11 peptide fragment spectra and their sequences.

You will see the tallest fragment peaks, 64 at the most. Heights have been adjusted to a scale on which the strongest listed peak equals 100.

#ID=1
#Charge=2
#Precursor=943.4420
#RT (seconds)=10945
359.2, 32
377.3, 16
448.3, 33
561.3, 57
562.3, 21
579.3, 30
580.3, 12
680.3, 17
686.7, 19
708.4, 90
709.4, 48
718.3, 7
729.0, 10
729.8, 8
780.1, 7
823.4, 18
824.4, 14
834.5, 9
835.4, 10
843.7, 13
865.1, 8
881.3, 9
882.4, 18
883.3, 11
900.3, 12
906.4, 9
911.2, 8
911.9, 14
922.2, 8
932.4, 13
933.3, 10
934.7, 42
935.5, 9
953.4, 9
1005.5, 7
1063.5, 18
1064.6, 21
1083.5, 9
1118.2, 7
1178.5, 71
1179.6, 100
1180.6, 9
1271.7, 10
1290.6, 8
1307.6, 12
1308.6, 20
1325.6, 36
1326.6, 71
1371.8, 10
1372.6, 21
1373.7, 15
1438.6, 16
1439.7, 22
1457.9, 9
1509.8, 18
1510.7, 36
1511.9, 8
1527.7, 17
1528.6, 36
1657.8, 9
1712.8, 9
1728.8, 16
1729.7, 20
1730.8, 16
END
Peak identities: 359.2 -> y3 +ALR, 561.3 -> y5 +SD, 823.4 -> y7 +FD, 1178.5 -> y10 +PEE, 1307.6 -> y11 +E, 1438.6 -> y12 +M, 377.3 -> b1 +(tmt)-F, 448.3 -> b2 +A, 579.3 -> b3 +M, 708.4 -> b4 +E, 1063.5 -> b7 +PEE, 1325.6 -> b9 +FD, 1527.7 -> b11 +SD, 1290.6 -> y11-NH3, 680.3 -> a4, 906.4 -> a6, 1509.8 -> y13 or b11-H2O, 934.7 -> p-H2O++, 562.3 -> y5 isotope, 580.3 -> b3 isotope, 709.4 -> b4 isotope
Interpretation: (tmt)-FAMEPEEFDSDALR, 99%
Error: -3.8 ppm | Bond coverage: 7 of 13 | Measured neutral mass: 1884.869 Da

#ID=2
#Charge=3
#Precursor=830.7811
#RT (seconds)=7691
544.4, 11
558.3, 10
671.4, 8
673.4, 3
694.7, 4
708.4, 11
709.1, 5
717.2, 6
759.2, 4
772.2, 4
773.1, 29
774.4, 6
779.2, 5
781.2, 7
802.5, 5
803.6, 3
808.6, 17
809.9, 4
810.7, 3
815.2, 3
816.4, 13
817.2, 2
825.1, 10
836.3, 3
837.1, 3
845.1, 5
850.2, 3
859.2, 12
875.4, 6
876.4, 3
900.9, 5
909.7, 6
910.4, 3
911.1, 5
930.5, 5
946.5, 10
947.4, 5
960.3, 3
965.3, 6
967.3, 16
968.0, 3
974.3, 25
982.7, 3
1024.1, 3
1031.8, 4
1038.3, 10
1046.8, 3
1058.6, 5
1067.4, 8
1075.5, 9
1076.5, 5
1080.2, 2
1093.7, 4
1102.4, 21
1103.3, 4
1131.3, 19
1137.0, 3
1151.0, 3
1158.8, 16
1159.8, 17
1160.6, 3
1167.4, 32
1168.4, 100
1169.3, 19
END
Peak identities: 544.4 -> y4, 673.4 -> y5 +E, 774.4 -> y6 +T, 875.4 -> y7 +T, 946.5 -> y8 +A, 1075.5 -> y9 +E, 845.1 -> y12++ +QQK(tmt), 910.4 -> y13++ +M, 967.3 -> y14++ +L, 1067.4 -> y16++ +AE, 558.3 -> b4, 671.4 -> b5 +L, 802.5 -> b6 +M, 930.5 -> b7 +Q, 773.1 -> b10++ +QK(tmt)E, 808.6 -> b11++ +A, 859.2 -> b12++ +T, 974.3 -> b14++ +TE, 1038.3 -> b15++ +Q, 1158.8 -> b17++ +QL, 1102.4 -> b16++ or y17++, 825.1 -> p-H2O+++, 803.6 -> b6 isotope, 876.4 -> y7 isotope, 947.4 -> y8 isotope, 1076.5 -> y9 isotope
Interpretation: (tmt)-GAAELMQQK(tmt)EATTEQQLR, 99%
Error: -4.0 ppm | Bond coverage: 13 of 17 | Measured neutral mass: 2489.321 Da

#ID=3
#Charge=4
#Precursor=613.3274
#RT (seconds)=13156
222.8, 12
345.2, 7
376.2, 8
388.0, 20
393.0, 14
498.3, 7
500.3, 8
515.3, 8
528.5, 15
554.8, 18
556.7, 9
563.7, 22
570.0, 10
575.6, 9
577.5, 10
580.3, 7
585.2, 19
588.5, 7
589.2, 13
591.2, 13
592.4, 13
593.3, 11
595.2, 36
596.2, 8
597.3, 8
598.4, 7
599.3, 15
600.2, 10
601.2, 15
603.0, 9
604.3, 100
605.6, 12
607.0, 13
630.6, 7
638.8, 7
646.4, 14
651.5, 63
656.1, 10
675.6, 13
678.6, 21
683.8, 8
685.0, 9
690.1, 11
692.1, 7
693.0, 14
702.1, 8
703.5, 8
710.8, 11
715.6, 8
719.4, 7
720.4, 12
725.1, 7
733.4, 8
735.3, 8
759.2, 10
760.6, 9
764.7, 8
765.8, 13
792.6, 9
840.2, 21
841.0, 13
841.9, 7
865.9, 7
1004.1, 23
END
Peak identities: 222.8 -> y3++ +IRR, 646.4 -> y8++, 710.8 -> y9++ +E, 792.6 -> y10++ +Y, 865.9 -> y11++ +F, 720.4 -> b4, 1004.1 -> b12++, 589.2 -> b3 or y7++
Interpretation: (tmt)-VLFMFYEDMK(tmt)EDIRR, 99%
Error: -4.0 ppm | Bond coverage: 5 of 14 | Measured neutral mass: 2449.280 Da

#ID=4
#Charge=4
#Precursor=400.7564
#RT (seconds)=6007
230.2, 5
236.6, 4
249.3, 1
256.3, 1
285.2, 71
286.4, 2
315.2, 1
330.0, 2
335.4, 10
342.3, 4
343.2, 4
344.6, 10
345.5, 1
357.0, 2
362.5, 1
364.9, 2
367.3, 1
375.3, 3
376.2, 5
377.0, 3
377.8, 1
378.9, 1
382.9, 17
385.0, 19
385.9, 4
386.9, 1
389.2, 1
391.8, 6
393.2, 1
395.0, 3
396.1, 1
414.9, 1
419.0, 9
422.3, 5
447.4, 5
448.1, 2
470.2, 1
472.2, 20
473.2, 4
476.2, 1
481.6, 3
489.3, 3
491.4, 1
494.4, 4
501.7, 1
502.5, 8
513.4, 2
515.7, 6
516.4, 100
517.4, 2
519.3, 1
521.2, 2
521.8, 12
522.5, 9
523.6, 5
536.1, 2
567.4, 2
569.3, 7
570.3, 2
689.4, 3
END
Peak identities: 375.3 -> y3 +LSR, 472.2 -> y4 +P, 569.3 -> y5 +P, 285.2 -> y5++, 343.2 -> b1 +(tmt)-I, 516.4 -> b5++, 422.3 -> b2-H2O, 344.6 -> y6-H2O++ or b5+++, 473.2 -> y4 isotope, 570.3 -> y5 isotope
Interpretation: (tmt)-IPK(tmt)PHPPLSR, 98%
Error: -3.8 ppm | Bond coverage: 4 of 9 | Measured neutral mass: 1598.996 Da

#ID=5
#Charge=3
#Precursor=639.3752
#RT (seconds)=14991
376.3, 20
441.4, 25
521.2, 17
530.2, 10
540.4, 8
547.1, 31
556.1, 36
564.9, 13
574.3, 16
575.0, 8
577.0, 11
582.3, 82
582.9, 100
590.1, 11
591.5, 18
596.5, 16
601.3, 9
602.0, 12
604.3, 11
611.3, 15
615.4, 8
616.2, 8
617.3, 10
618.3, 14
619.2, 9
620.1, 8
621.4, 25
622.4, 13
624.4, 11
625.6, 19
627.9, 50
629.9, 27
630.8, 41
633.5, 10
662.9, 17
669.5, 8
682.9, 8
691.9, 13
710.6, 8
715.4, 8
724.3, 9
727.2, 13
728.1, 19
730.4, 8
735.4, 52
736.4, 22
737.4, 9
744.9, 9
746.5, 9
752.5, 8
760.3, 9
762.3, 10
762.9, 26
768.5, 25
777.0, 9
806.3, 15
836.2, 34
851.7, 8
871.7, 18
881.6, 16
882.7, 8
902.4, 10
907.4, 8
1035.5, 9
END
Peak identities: 521.2 -> y4, 735.4 -> y6 +VD, 806.3 -> y7 +A, 907.4 -> y8 +T, 1035.5 -> y9 +Q, 624.4 -> y11++ +VI, 669.5 -> b4, 768.5 -> b5 +V, 881.6 -> b6 +I, 556.1 -> b8++ +QT, 591.5 -> b9++ +A, 836.2 -> b13++, 871.7 -> b14++ +A, 618.3 -> y5-H2O, 547.1 -> b8-H2O++, 582.3 -> b9-H2O++, 633.5 -> p-H2O+++, 736.4 -> y6 isotope, 882.7 -> b6 isotope
Interpretation: (tmt)-IVLNVIQTAVDQFAR, 90%
Error: -2.9 ppm | Bond coverage: 9 of 14 | Measured neutral mass: 1915.104 Da

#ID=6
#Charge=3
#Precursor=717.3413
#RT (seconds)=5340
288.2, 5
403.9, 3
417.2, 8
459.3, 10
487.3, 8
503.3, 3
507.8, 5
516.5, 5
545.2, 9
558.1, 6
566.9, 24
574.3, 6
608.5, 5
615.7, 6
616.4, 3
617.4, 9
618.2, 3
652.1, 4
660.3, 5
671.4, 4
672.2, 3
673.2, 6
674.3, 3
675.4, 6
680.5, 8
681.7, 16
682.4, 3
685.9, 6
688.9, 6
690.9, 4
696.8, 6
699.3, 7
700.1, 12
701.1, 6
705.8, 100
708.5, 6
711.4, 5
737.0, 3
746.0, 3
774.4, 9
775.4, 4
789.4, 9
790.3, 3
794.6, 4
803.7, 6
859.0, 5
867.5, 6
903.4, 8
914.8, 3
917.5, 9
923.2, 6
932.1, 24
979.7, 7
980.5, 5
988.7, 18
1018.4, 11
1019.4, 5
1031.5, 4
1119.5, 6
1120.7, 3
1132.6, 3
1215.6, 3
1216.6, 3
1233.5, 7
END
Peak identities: 288.2 -> y2 +LR, 417.2 -> y3 +E, 545.2 -> y4 +Q, 660.3 -> y5 +D, 774.4 -> y6 +N, 903.4 -> y7 +E, 1018.4 -> y8 +D, 1119.5 -> y9 +T, 1233.5 -> y10 +N, 617.4 -> y10++, 681.7 -> y11++ +Q, 487.3 -> b3 +(tmt)-ASV, 574.3 -> b4 +S, 675.4 -> b5 +T, 789.4 -> b6 +N, 917.5 -> b7 +Q, 1031.5 -> b8 +N, 1132.6 -> b9 +T, 566.9 -> b9++, 688.9 -> b11++ +DE, 746.0 -> b12++ +N, 867.5 -> b14++ +DQ, 932.1 -> b15++ +E, 988.7 -> b16++ +L, 459.3 -> a3, 775.4 -> y6 isotope, 790.3 -> b6 isotope, 1019.4 -> y8 isotope, 1120.7 -> y9 isotope
Interpretation: (tmt)-ASVSTNQNTDENDQELR, 99%
Error: -3.0 ppm | Bond coverage: 14 of 16 | Measured neutral mass: 2149.002 Da

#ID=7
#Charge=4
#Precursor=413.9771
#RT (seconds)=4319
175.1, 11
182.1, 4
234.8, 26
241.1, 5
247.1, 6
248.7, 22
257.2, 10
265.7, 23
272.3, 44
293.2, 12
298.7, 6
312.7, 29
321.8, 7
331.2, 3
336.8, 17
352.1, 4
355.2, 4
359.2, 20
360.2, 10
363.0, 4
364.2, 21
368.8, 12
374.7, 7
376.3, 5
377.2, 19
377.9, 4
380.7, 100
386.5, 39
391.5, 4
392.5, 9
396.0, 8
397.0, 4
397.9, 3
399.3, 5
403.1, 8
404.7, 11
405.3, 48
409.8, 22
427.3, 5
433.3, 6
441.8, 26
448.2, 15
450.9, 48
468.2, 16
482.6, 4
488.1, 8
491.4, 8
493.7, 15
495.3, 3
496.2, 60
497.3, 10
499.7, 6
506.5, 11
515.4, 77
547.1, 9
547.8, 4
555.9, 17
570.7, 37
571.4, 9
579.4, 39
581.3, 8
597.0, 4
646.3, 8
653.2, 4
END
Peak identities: 175.1 -> y1 +R, 272.3 -> y4++ +VLR, 336.8 -> y5++ +E, 386.5 -> y6++ +V, 450.9 -> y7++ +E, 515.4 -> y8++ +E, 579.4 -> y9++ +Q, 359.2 -> b1 +(tmt)-E, 496.2 -> b2 +H, 248.7 -> b2++, 312.7 -> b3++ +Q, 491.4 -> b6++ +EEV, 555.9 -> b7++ +E, 468.2 -> a2, 377.2 -> b4++ or y6-H2O++, 441.8 -> b5++ or y7-H2O++, 409.8 -> p-H2O++++, 497.3 -> b2 isotope
Interpretation: (tmt)-EHQEEVEVLRR, 99%
Error: -3.1 ppm | Bond coverage: 8 of 10 | Measured neutral mass: 1651.879 Da

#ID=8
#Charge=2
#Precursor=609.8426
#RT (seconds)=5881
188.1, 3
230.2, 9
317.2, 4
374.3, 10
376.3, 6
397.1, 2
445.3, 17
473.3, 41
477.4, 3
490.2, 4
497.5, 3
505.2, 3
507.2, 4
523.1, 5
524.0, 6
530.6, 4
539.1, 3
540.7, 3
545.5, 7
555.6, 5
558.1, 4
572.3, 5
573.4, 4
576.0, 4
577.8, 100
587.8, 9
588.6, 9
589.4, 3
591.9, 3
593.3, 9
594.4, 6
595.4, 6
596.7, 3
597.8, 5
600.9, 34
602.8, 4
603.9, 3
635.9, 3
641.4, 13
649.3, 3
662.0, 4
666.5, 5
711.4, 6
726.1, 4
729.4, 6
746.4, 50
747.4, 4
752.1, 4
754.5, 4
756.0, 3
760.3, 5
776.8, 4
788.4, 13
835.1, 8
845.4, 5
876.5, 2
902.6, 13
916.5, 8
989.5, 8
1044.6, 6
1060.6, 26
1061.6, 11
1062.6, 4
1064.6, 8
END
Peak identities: 649.3 -> y5, 746.4 -> y6 +P, 845.4 -> y7 +V, 902.6 -> y8 +G, 317.2 -> b1 +(tmt)-S, 374.3 -> b2 +G, 473.3 -> b3 +V, 641.4 -> b5 +PA, 788.4 -> b6 +F, 916.5 -> b7 +Q, 1044.6 -> b8 +Q, 729.4 -> y6-NH3, 445.3 -> a3, 600.9 -> p-H2O++, 747.4 -> y6 isotope
Interpretation: (tmt)-SGVPAFQQR, 99%
Error: -1.1 ppm | Bond coverage: 8 of 8 | Measured neutral mass: 1217.671 Da

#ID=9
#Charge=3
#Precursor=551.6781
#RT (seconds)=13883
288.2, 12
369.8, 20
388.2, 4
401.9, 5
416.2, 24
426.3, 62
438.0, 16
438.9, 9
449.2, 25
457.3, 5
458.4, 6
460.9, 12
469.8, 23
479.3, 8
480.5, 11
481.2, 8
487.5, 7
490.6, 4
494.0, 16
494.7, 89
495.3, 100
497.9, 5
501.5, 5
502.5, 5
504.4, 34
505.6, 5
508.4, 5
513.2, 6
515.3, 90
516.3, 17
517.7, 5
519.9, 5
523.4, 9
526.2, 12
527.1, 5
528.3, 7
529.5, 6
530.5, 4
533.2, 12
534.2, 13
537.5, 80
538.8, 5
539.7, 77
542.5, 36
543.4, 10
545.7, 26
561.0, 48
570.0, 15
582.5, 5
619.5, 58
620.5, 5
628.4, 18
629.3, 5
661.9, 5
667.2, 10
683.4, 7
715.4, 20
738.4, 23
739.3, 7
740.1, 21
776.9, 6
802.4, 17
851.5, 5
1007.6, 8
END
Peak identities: 288.2 -> y2 +LR, 416.2 -> y3 +Q, 515.3 -> y4 +V, 628.4 -> y5 +L, 715.4 -> y6 +S, 802.4 -> y7 +S, 401.9 -> y7++, 458.4 -> y8++ +L, 494.0 -> y9++ +A, 457.3 -> b2 +(tmt)-NL, 738.4 -> b5 +PLA, 369.8 -> b5++, 851.5 -> b6 +L, 426.3 -> b6++, 469.8 -> b7++ +S, 570.0 -> b9++ +SL, 619.5 -> b10++ +V, 683.4 -> b11++ +Q, 740.1 -> b12++ +L, 449.2 -> y8-H2O++, 460.9 -> b7-H2O++, 1007.6 -> b8-H2O, 504.4 -> b8-H2O++, 561.0 -> b9-H2O++, 526.2 -> a3, 545.7 -> p-H2O+++, 516.3 -> y4 isotope, 629.3 -> y5 isotope, 739.3 -> b5 isotope
Interpretation: (tmt)-NLPLALSSLVQLR, 99%
Error: -3.8 ppm | Bond coverage: 10 of 12 | Measured neutral mass: 1652.012 Da

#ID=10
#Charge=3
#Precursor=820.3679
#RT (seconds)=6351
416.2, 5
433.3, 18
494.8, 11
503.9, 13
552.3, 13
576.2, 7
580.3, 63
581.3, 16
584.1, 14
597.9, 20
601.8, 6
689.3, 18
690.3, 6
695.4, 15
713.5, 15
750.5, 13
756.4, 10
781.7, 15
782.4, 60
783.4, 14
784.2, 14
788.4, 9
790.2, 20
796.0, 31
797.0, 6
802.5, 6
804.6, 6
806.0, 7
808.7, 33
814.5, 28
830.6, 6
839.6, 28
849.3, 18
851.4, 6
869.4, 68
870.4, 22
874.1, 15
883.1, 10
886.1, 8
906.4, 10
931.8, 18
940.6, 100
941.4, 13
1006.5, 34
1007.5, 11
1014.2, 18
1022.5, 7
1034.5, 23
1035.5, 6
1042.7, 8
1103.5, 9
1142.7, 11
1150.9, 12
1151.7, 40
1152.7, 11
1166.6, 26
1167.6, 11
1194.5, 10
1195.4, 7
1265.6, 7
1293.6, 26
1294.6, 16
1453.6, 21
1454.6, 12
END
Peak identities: 433.3 -> y2 +GK(tmt), 580.3 -> y3 +F, 695.4 -> y4 +D, 782.4 -> y5 +S, 869.4 -> y6 +S, 1006.5 -> y7 +H, 503.9 -> y7++, 1166.6 -> y8 +C(cam), 584.1 -> y8++, 1265.6 -> y9 +V, 713.5 -> y10++ +C(cam), 806.0 -> y12++ +GQ, 886.1 -> y13++ +C(cam), 1022.5 -> y15++ +C(cam)L, 416.2 -> b2 +(tmt)-GE, 576.2 -> b3 +C(cam), 689.3 -> b4 +L, 849.3 -> b5 +C(cam), 906.4 -> b6 +G, 1034.5 -> b7 +Q, 1194.5 -> b8 +C(cam), 597.9 -> b8++, 1293.6 -> b9 +V, 1453.6 -> b10 +C(cam), 796.0 -> b11++ +H, 839.6 -> b12++ +S, 883.1 -> b13++ +S, 940.6 -> b14++ +D, 1042.7 -> b16++ +FG, 851.4 -> y6-H2O, 874.1 -> b13-H2O++, 814.5 -> p-H2O+++, 581.3 -> y3 isotope, 690.3 -> b4 isotope, 783.4 -> y5 isotope, 870.4 -> y6 isotope, 1007.5 -> y7 isotope, 1035.5 -> b7 isotope, 1167.6 -> y8 isotope, 1195.4 -> b8 isotope, 1294.6 -> b9 isotope, 1454.6 -> b10 isotope
Interpretation: (tmt)-GEC(cam)LC(cam)GQC(cam)VC(cam)HSSDFGK(tmt), 99%
Error: -3.4 ppm | Bond coverage: 15 of 16 | Measured neutral mass: 2458.082 Da

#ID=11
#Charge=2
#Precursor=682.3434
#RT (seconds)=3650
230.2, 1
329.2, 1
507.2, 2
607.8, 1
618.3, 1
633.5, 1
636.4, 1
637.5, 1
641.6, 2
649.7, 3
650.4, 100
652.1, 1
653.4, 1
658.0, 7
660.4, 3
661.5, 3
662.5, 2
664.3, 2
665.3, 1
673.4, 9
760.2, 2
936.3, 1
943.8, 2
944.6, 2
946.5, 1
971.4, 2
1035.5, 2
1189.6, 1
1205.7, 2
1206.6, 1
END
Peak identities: 1035.5 -> y8, 946.5 -> b6, 1189.6 -> b8 +NE, 673.4 -> p-H2O++
Interpretation: (tmt)-VVM(ox)QNENER, 90%
Error: -3.1 ppm | Bond coverage: 3 of 8 | Measured neutral mass: 1362.672 Da

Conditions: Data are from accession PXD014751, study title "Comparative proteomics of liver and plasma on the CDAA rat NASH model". Derived from Rattus norvegicus. Liver homogenised, or plasma depleted of six abundant proteins; SDS denaturation, TCEP/iodoacetamide, acetone precipitation, trypsin/LysC digest, TMT labelling, high-pH reversed-phase fractionation into 8 fractions; nanoLC C18 75 cm, Orbitrap Fusion Lumos SPS-MS3. The sample: strain: Han Wistar (RjHan:WI); time: 12 weeks on diet; diet: CDAA and CSAA animals mixed in one TMT plex. The peptides result from digestion with trypsin. Fragmentation was carried out by CID, with Orbitrap Fusion Lumos as the instrument. The fragment scans are low resolution (about ±0.5 m/z).